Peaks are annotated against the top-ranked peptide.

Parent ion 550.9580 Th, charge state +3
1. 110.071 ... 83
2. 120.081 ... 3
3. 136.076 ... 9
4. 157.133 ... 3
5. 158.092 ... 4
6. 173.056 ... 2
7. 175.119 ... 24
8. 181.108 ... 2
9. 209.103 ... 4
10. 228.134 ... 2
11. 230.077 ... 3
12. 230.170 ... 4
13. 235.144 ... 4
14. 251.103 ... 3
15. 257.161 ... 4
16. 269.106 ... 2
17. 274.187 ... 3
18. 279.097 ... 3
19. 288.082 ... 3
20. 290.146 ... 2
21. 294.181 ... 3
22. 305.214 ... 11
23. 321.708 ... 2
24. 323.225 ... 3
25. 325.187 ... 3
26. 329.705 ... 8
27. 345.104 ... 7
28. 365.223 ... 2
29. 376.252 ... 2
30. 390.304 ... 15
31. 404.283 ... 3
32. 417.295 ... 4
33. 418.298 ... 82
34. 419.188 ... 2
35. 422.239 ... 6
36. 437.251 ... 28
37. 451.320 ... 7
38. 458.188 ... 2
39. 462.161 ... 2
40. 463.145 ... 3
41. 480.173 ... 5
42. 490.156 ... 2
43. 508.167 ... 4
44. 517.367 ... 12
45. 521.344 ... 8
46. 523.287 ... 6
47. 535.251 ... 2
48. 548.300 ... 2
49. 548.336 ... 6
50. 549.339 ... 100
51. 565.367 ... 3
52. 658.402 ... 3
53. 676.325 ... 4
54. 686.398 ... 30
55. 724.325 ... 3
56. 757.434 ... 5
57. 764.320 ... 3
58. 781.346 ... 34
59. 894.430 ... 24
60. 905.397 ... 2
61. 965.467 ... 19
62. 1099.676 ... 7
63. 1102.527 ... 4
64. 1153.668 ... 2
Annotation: 175.119: y(1)+; 274.187: y(2)+; 437.251: y(3)+; 724.325: y(6)+; 781.346: y(7)+; 894.430: y(8)+; 965.467: y(9)+; 1102.527: y(10)+; 418.298: b(1)+; 549.339: b(2)+; 686.398: b(3)+; 757.434: b(4)+; 158.092: y(1)-NH3+; 257.161: y(2)-NH3+; 535.251: y(4)-NH3+; 764.320: y(7)-NH3+; 390.304: a(1)+; 521.344: a(2)+; 658.402: a(3)+; 173.056: GD internal; 181.108: HA-CO internal; 209.103: HA internal; 228.134: IGG internal; 230.077: GGD internal; 251.103: DY-CO internal; 269.106: MH internal; 279.097: DY internal; 288.082: GDD internal; 345.104: GGDD internal; 110.071: H immonium; 136.076: Y immonium; 305.214: intact tag
Ranking: {"[TMTpro]-LMHAIGGDDYVR": "99%"}
Modifications: a TMTpro tag on the N-terminus
Elemental formula: C66[13C]7H116N18[15N]2O21S
Error: +0.1 ppm
Bonds covered: 9 of 11
Protein match: Prenylcysteine oxidase 1 (Pcyox1, Q9CQF9)
Residues: 182-193
Precursor neutral mass: 1649.852 Da
Residues whose order the peaks leave open: G7-D9

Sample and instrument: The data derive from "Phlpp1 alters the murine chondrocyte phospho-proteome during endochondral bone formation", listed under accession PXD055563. The sample under study is from Mus musculus. Sample details: material: chondrocytes; extract: total protein (unenriched); fraction: 07. Protease: trypsin. The instrument in this experiment was Orbitrap Fusion Lumos.